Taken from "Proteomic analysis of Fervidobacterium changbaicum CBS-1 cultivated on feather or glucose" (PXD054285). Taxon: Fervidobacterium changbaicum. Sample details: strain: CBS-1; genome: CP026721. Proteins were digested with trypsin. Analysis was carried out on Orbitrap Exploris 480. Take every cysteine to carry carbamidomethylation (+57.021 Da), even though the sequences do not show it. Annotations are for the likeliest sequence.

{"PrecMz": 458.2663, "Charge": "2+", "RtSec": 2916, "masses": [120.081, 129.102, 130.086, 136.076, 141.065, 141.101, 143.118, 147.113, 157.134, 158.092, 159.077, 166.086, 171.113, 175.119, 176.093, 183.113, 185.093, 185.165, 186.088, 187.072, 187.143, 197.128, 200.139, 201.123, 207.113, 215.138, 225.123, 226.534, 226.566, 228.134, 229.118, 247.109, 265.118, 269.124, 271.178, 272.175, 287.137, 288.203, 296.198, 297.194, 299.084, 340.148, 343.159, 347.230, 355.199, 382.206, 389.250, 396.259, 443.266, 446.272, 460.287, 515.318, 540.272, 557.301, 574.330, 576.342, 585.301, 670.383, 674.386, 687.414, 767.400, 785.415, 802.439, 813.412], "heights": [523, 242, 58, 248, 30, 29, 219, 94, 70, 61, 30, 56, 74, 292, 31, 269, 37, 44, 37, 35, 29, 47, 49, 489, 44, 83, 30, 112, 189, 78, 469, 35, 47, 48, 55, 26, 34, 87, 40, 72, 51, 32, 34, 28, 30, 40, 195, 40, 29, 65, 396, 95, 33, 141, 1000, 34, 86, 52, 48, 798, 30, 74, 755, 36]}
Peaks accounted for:
y1 +R: 175.119
y2 +I: 288.203
y3 +T: 389.250
y4 +A: 460.287
y5 +N: 574.330
y6 +I: 687.414
y7 +D: 802.439
b2 +LD: 229.118
y1-17: 158.092
y2-17: 271.178
y4-17: 443.266
y5-17: 557.301
y6-17: 670.383
y7-17: 785.415
a2: 201.123
internal NA: 186.088
internal TI-28: 187.143
internal TI-18: 197.128
internal IN-28: 200.139
internal TI: 215.138
internal IN: 228.134
internal NAT-18: 269.124
internal NAT: 287.137
internal DIN: 343.159
Proposed peptide: LDINATIR, very high, 99%
Mods: none
Molecular formula: C39H70N12O13
Precursor mass error: -0.5 ppm
Explained intensity: 62%
Bonds covered: 7 of 7
Source protein: Fructose-1,6-bisphosphatase (glpX, A0ABX5QSC3)
Taxon: Fervidobacterium changbaicum
Measured neutral mass: 914.518 Da
Stretches of unproven order: none